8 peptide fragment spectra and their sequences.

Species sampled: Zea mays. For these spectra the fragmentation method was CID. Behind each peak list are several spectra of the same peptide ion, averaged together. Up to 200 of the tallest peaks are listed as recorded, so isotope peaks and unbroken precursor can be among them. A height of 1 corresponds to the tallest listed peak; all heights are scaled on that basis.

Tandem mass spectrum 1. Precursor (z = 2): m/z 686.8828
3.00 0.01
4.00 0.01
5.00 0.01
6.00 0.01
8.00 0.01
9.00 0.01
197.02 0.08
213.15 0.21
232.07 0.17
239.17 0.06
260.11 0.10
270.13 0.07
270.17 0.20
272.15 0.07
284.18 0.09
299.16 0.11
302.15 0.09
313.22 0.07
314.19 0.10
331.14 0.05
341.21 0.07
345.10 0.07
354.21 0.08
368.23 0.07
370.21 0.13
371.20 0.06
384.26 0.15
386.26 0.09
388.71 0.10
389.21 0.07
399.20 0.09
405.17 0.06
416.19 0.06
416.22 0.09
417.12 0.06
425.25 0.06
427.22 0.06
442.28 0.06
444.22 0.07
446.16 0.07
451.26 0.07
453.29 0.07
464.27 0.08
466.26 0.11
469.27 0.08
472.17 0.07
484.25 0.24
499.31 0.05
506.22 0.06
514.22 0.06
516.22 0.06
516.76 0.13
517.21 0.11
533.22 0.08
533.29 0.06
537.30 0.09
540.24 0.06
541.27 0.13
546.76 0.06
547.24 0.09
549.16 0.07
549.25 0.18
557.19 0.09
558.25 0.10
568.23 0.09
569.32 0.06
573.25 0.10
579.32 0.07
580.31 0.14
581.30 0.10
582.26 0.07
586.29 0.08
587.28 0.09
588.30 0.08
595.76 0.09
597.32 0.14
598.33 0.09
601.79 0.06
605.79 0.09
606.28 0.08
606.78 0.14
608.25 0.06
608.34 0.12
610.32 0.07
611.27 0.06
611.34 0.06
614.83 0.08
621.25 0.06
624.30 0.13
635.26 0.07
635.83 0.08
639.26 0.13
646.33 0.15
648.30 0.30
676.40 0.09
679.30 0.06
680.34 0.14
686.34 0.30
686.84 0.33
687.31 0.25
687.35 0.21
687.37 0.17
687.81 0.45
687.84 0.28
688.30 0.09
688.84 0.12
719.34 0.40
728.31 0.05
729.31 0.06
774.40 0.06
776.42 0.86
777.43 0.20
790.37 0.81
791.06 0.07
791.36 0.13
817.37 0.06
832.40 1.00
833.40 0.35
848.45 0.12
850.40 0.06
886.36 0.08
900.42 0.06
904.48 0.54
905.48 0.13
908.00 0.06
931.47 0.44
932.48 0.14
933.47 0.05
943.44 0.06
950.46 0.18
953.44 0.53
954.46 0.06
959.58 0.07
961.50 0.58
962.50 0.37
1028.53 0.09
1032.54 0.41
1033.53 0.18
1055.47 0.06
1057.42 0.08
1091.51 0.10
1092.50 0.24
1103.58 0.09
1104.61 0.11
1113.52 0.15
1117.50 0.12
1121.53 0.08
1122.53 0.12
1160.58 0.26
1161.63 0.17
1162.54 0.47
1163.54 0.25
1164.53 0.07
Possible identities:
1. LVGAAGGAPAAATFAK (prob. 99%)
Labelled peaks: 466.26 is y4 | 537.30 is y5 | 608.34 is y6 | 776.42 is y8 | 388.71 is y8²⁺ | 904.48 is y10 | 961.50 is y11 | 1032.54 is y12 | 516.76 is y12²⁺ | 1103.58 is y13 | 1160.58 is y14 | 213.15 is b2 | 270.17 is b3 | 341.21 is b4 | 469.27 is b6 | 597.32 is b8 | 444.22 is y10-NH3²⁺ | 451.26 is b6-H2O | 579.32 is b8-H2O | 676.40 is b9-H2O | 313.22 is a4 | 299.16 is int. VGAA | 389.21 is y8²⁺ 13C | 777.43 is y8 13C | 905.48 is y10 13C | 962.50 is y11 13C | 1033.53 is y12 13C

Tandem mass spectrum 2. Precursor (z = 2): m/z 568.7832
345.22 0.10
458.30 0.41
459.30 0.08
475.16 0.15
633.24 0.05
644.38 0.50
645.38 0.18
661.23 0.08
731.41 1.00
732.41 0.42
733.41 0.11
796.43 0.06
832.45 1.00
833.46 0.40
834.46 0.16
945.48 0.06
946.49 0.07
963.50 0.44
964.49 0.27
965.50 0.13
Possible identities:
1. (ac)-MMTSWLLGR (prob. 99%)
Labelled peaks: 345.22 is y3 | 458.30 is y4 | 644.38 is y5 | 731.41 is y6 | 832.45 is y7 | 963.50 is y8 | 945.48 is y8-H2O | 475.16 is b4-H2O | 661.23 is b5-H2O | 459.30 is y4 13C | 645.38 is y5 13C | 732.41 is y6 13C | 733.41 is y6 13C2 | 833.46 is y7 13C | 834.46 is y7 13C2 | 946.49 is y8-H2O 13C | 964.49 is y8 13C | 965.50 is y8 13C2

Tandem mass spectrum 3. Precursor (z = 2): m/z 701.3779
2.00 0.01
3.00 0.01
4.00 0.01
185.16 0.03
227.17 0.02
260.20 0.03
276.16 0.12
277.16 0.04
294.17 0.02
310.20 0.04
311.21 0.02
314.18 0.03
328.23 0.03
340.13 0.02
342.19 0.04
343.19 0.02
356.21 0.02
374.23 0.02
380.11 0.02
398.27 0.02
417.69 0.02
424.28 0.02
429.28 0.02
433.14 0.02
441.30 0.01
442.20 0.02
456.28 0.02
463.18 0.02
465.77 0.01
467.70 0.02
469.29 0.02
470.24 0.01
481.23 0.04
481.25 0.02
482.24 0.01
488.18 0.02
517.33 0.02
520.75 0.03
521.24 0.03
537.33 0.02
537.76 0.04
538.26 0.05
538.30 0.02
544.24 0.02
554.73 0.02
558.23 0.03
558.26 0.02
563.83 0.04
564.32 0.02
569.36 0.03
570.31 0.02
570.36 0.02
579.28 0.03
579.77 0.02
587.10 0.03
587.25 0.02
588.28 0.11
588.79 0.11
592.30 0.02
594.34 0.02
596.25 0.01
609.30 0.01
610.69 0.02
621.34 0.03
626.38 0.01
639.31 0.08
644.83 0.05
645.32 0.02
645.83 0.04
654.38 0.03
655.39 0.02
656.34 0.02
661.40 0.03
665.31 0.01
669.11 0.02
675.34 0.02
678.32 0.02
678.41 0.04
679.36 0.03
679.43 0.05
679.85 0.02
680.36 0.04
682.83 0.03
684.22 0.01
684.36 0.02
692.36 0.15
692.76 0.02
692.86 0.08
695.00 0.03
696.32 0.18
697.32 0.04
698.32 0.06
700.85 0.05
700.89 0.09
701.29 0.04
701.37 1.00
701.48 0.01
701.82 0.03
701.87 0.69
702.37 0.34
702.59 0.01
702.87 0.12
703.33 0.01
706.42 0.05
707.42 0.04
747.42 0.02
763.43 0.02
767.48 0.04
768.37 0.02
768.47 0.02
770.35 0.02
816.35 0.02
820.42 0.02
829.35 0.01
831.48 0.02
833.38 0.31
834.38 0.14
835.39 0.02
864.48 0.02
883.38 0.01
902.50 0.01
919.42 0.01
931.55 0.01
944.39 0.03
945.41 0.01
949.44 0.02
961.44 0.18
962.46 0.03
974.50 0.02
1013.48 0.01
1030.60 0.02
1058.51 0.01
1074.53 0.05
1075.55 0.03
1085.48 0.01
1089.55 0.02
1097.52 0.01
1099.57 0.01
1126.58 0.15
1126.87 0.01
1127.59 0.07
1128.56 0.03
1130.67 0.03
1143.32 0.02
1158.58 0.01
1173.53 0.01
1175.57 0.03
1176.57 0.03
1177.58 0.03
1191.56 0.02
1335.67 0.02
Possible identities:
1. LLTLQHGTFDTR (prob. 99%)
Labelled peaks: 276.16 is y2 | 538.26 is y4 | 639.31 is y5 | 696.32 is y6 | 833.38 is y7 | 961.44 is y8 | 481.23 is y8²⁺ | 1074.53 is y9 | 537.76 is y9²⁺ | 1175.57 is y10 | 588.28 is y10²⁺ | 644.83 is y11²⁺ | 227.17 is b2 | 328.23 is b3 | 441.30 is b4 | 569.36 is b5 | 706.42 is b6 | 763.43 is b7 | 864.48 is b8 | 1126.58 is b10 | 521.24 is y4-NH3 | 678.32 is y6-H2O | 816.35 is y7-NH3 | 944.39 is y8-NH3 | 1158.58 is y10-NH3 | 579.28 is y10-H2O²⁺ | 579.77 is y10-NH3²⁺ | 310.20 is b3-H2O | 678.41 is a6 | 692.36 is parent-H2O²⁺ | 701.37 is parent²⁺ | 343.19 is int. TLQ | 456.28 is int. LTLQ | 570.36 is b5 13C | 588.79 is y10²⁺ 13C | 645.32 is y11²⁺ 13C | 645.83 is y11²⁺ 13C2 | 692.86 is parent-H2O²⁺ 13C | 697.32 is y6 13C | 701.87 is parent²⁺ 13C | 702.37 is parent²⁺ 13C2 | 702.87 is parent²⁺ 13C3 | 707.42 is b6 13C | 834.38 is y7 13C | 835.39 is y7 13C2 | 945.41 is y8-NH3 13C | 962.46 is y8 13C | 1075.55 is y9 13C | 1127.59 is b10 13C | 1176.57 is y10 13C | 1177.58 is y10 13C2

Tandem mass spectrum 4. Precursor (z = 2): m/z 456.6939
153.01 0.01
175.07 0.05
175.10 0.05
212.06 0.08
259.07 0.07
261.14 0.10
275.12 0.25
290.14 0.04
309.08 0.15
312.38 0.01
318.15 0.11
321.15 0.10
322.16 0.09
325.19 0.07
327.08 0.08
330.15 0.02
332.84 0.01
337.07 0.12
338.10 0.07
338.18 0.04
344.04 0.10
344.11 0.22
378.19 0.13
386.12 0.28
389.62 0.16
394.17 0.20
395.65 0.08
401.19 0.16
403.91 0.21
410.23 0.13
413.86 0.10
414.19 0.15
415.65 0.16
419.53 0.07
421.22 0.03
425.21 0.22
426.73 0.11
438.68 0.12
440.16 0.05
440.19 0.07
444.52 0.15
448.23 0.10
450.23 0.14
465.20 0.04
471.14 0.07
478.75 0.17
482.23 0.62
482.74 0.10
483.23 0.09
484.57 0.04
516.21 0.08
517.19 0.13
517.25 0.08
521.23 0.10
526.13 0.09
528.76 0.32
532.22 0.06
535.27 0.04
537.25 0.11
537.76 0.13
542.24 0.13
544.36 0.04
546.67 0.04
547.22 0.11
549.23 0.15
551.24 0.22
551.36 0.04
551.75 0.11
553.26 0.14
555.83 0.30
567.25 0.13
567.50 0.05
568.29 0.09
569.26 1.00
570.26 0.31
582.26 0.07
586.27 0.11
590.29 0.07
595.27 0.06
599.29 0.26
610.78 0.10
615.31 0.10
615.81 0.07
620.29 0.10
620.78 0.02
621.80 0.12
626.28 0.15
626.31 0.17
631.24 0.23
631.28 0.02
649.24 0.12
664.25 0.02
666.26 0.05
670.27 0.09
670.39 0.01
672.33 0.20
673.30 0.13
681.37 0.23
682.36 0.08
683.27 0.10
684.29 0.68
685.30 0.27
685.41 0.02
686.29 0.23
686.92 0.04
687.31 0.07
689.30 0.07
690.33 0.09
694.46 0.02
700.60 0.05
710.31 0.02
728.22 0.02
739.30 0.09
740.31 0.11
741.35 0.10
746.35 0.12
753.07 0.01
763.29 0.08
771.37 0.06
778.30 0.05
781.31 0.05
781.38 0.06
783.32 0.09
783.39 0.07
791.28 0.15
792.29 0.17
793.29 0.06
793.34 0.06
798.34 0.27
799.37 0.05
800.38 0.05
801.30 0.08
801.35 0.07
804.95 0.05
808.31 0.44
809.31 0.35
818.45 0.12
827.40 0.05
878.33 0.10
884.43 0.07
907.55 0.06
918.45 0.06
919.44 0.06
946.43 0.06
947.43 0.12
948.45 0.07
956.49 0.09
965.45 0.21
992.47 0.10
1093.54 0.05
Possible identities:
1. NNDSGSYR (prob. 99%)
Labelled peaks: 338.18 is y2 | 425.21 is y3 | 482.23 is y4 | 569.26 is y5 | 684.29 is y6 | 798.34 is y7 | 344.11 is b3 | 321.15 is y2-NH3 | 465.20 is y4-NH3 | 551.24 is y5-H2O | 666.26 is y6-H2O | 781.31 is y7-NH3 | 212.06 is b2-NH3 | 327.08 is b3-NH3 | 471.14 is b5-NH3 | 483.23 is y4 13C | 570.26 is y5 13C

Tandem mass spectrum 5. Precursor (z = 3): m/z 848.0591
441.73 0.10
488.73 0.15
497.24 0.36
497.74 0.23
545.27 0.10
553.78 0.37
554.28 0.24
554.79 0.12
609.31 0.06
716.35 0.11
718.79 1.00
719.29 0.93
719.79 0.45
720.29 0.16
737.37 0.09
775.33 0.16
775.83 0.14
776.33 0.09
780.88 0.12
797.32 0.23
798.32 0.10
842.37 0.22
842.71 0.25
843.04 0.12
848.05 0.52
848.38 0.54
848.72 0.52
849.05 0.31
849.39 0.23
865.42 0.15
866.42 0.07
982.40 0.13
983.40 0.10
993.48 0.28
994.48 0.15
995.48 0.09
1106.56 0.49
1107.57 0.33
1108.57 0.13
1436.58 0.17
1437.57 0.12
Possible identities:
1. MLHLNQQQLPNGGEGQGEDDAYK (prob. 90%)
Labelled peaks: 797.32 is y7 | 982.40 is y9 | 1436.58 is y14 | 718.79 is y14²⁺ | 775.33 is y15²⁺ | 609.31 is b5 | 737.37 is b6 | 865.42 is b7 | 993.48 is b8 | 497.24 is b8²⁺ | 1106.56 is b9 | 553.78 is b9²⁺ | 716.35 is b13²⁺ | 780.88 is b14²⁺ | 488.73 is b8-NH3²⁺ | 545.27 is b9-NH3²⁺ | 842.37 is parent-NH3³⁺ | 848.05 is parent³⁺ | 497.74 is b8²⁺ 13C | 554.28 is b9²⁺ 13C | 554.79 is b9²⁺ 13C2 | 719.29 is y14²⁺ 13C | 719.79 is y14²⁺ 13C2 | 720.29 is y14²⁺ 13C3 | 775.83 is y15²⁺ 13C | 776.33 is y15²⁺ 13C2 | 798.32 is y7 13C | 842.71 is parent-NH3³⁺ 13C | 843.04 is parent-NH3³⁺ 13C2 | 848.38 is parent³⁺ 13C | 848.72 is parent³⁺ 13C2 | 849.05 is parent³⁺ 13C3 | 866.42 is b7 13C | 983.40 is y9 13C | 994.48 is b8 13C | 995.48 is b8 13C2 | 1107.57 is b9 13C | 1108.57 is b9 13C2 | 1437.57 is y14 13C

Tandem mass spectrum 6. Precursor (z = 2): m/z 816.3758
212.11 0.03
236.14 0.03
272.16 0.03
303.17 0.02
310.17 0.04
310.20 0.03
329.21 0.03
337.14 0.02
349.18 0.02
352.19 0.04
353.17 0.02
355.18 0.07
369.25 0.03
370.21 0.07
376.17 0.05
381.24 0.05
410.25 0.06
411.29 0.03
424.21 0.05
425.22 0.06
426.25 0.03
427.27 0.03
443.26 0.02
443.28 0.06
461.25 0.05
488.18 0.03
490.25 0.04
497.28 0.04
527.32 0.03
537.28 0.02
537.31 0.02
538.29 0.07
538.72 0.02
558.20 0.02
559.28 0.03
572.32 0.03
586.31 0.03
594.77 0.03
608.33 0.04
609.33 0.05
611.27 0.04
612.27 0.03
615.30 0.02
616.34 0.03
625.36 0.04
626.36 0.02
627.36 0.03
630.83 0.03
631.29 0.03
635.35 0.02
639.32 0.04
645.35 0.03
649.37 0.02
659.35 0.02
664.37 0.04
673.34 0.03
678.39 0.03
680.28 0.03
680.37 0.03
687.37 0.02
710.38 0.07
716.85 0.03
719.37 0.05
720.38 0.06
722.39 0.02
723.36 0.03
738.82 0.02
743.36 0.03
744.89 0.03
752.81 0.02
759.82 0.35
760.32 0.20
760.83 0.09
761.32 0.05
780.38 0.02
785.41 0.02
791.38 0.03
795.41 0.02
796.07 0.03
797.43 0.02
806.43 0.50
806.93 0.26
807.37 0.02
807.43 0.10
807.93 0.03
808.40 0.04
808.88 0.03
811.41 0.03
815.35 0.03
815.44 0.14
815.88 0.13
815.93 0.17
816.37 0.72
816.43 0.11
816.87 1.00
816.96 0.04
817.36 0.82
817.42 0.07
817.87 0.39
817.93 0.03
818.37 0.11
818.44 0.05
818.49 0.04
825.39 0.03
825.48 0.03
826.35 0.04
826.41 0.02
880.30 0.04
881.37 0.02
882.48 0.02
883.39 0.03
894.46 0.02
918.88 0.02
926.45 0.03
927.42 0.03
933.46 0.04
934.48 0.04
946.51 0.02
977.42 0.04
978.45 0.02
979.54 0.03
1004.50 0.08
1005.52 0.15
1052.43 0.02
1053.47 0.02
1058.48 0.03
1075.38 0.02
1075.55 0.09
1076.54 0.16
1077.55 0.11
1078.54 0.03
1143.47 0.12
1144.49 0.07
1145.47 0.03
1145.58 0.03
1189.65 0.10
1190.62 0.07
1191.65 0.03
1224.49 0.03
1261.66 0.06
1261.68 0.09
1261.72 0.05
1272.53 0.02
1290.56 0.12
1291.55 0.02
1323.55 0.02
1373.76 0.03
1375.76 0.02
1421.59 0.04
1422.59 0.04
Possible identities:
1. LPMFGC(cam)TDATQ(deam)VYK (prob. 99%)
Labelled peaks: 310.17 is y2 | 538.29 is y4 | 639.32 is y5 | 710.38 is y6 | 825.39 is y7 | 926.45 is y8 | 1143.47 is y10 | 1290.56 is y11 | 1421.59 is y12 | 759.82 is y13²⁺ | 807.37 is b7 | 808.40 is y7-NH3 | 1272.53 is y11-H2O | 816.37 is parent²⁺ | 760.32 is y13²⁺ 13C | 816.87 is parent²⁺ 13C | 817.36 is parent²⁺ 13C2 | 817.87 is parent²⁺ 13C3 | 826.41 is y7 13C | 1291.55 is y11 13C | 1422.59 is y12 13C

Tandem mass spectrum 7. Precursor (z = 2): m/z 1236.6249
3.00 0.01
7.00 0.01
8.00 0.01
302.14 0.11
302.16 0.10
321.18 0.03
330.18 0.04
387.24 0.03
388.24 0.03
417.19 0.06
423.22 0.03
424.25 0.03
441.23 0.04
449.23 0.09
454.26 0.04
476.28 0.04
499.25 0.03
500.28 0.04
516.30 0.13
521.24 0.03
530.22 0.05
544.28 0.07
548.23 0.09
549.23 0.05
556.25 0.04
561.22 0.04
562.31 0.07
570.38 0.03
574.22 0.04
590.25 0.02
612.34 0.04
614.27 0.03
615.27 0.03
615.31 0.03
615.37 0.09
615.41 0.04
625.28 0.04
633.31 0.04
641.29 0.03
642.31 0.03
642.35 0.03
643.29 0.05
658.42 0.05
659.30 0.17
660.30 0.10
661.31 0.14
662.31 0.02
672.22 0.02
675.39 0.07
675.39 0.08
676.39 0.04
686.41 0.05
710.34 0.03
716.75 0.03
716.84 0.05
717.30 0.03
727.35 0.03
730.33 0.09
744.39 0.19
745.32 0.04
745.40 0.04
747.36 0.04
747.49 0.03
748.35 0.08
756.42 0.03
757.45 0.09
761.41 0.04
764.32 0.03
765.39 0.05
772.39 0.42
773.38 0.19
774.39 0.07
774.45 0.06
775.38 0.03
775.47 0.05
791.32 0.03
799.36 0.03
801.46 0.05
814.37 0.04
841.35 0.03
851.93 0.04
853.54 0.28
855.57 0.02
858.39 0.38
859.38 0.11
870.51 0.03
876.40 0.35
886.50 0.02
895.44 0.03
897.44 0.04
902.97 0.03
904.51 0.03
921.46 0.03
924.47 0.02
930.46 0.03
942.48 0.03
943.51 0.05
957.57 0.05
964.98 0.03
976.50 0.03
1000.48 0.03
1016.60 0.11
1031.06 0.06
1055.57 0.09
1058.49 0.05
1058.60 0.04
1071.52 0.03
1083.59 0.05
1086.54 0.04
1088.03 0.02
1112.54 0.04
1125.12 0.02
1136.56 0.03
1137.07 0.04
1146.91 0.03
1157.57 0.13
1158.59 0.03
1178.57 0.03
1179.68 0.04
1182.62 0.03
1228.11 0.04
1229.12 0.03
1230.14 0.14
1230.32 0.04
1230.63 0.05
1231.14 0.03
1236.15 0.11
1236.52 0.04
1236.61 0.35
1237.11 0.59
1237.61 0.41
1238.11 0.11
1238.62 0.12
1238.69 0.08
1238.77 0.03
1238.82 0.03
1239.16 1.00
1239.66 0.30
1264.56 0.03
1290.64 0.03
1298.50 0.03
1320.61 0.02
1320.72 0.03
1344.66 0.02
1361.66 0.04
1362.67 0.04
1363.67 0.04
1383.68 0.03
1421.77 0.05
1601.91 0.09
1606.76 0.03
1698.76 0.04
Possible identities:
1. MAVIEDLPELDDDLEVLIQSSK (prob. 90%)
Labelled peaks: 321.18 is y3 | 449.23 is y4 | 562.31 is y5 | 675.39 is y6 | 774.45 is y7 | 1016.60 is y9 | 1361.66 is y12 | 964.98 is y17²⁺ | 302.16 is b3 | 544.28 is b5 | 659.30 is b6 | 772.39 is b7 | 1698.76 is b15 | 757.45 is y7-NH3 | 886.50 is y8-NH3 | 615.31 is y11-NH3²⁺ | 1344.66 is y12-NH3 | 641.29 is b6-H2O | 744.39 is a7 | 1228.11 is parent-NH3²⁺ | 1236.61 is parent²⁺ | 660.30 is b6 13C | 676.39 is y6 13C | 745.40 is a7 13C | 773.38 is b7 13C | 774.39 is b7 13C2 | 775.38 is b7 13C3 | 775.47 is y7 13C | 1237.11 is parent²⁺ 13C | 1237.61 is parent²⁺ 13C2 | 1238.11 is parent²⁺ 13C3 | 1362.67 is y12 13C | 1363.67 is y12 13C2

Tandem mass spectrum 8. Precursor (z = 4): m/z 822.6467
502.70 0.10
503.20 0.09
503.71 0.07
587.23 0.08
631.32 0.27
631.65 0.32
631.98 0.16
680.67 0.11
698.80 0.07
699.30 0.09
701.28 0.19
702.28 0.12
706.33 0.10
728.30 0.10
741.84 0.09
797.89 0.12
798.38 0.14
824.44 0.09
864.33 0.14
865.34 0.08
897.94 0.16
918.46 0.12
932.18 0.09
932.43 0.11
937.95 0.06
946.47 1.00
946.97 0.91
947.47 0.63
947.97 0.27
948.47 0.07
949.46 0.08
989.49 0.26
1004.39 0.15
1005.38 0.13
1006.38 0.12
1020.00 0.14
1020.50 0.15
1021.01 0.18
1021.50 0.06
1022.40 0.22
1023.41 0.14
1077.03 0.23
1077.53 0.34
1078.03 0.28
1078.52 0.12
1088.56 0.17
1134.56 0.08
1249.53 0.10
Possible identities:
1. NQDTQNYSAINFPSLLQQFEHMQLQHR (prob. 90%)
Labelled peaks: 949.46 is y7 | 797.89 is y12²⁺ | 897.94 is y14²⁺ | 946.47 is y15²⁺ | 631.32 is y15³⁺ | 1020.00 is y16²⁺ | 1077.03 is y17²⁺ | 587.23 is b5 | 701.28 is b6 | 864.33 is b7 | 1022.40 is b9 | 1249.53 is b11 | 932.43 is y7-NH3 | 937.95 is y15-NH3²⁺ | 1004.39 is b9-H2O | 1005.38 is b9-NH3 | 631.65 is y15³⁺ 13C | 631.98 is y15³⁺ 13C2 | 702.28 is b6 13C | 798.38 is y12²⁺ 13C | 865.34 is b7 13C | 946.97 is y15²⁺ 13C | 947.47 is y15²⁺ 13C2 | 947.97 is y15²⁺ 13C3 | 1006.38 is b9-NH3 13C | 1020.50 is y16²⁺ 13C | 1021.01 is y16²⁺ 13C2 | 1021.50 is y16²⁺ 13C3 | 1023.41 is b9 13C | 1077.53 is y17²⁺ 13C | 1078.03 is y17²⁺ 13C2 | 1078.52 is y17²⁺ 13C3